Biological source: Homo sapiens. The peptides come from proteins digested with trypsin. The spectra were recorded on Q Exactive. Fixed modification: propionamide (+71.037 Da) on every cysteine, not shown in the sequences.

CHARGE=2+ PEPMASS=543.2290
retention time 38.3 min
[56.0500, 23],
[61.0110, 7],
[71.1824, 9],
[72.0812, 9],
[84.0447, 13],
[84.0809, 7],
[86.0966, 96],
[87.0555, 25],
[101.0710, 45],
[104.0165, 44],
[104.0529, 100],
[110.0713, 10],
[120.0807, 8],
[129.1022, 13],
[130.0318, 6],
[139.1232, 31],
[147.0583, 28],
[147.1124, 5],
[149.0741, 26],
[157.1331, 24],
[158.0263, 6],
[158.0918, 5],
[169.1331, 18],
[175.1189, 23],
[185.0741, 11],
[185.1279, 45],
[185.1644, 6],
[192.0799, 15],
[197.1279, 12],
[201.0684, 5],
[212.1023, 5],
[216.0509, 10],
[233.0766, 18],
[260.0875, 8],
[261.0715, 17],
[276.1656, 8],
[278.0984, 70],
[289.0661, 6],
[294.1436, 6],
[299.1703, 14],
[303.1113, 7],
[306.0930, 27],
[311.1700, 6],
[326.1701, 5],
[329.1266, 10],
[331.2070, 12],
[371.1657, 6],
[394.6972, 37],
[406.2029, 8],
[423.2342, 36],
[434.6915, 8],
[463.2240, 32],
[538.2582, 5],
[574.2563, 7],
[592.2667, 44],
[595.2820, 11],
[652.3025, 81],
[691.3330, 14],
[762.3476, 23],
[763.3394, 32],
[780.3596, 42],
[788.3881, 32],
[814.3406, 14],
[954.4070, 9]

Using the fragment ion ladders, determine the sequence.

Since the precursor at m/z 543.2290 has charge 2+, its neutral mass is 1084.443 Da.

Starting from water plus a proton (19.018), the y series reads from the C-terminus:
y1 175.1189: +156.1011 = R
y2 276.1656: +101.0467 = T
y3 423.2342: +147.0686 = F
y4 538.2582: +115.0240 = D
y5 595.2820: +57.0238 = G
y6 652.3025: +57.0205 = G
y7 780.3596: +128.0571 = Q
y8 954.4070: +174.0474 = C(+71.04)
Delta (MH+ - last y): 131.04 = M

The matched peptide reads MCQGGDFTR and has a calculated mass of 1084.443 Da.

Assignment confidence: high
Interpreted peaks:
imm. M	104.05
y6	652.30
a2	278.10
imm. Q	101.07
y7	780.36
y3	423.23
y7-NH3	763.34
b2	306.09
y7-H2O	762.35
y1	175.12
imm. Q-NH3	84.04
y5	595.28
y8	954.41
y3-NH3	406.20
imm. F	120.08
y2	276.17
y4	538.26
y1-NH3	158.09
Looks chimeric with: IANPVEGSSGR/2 at m/z 543.78, with b2 185.13, b3 299.17, y5 463.22, y6 592.27, y7 691.33, y8 788.39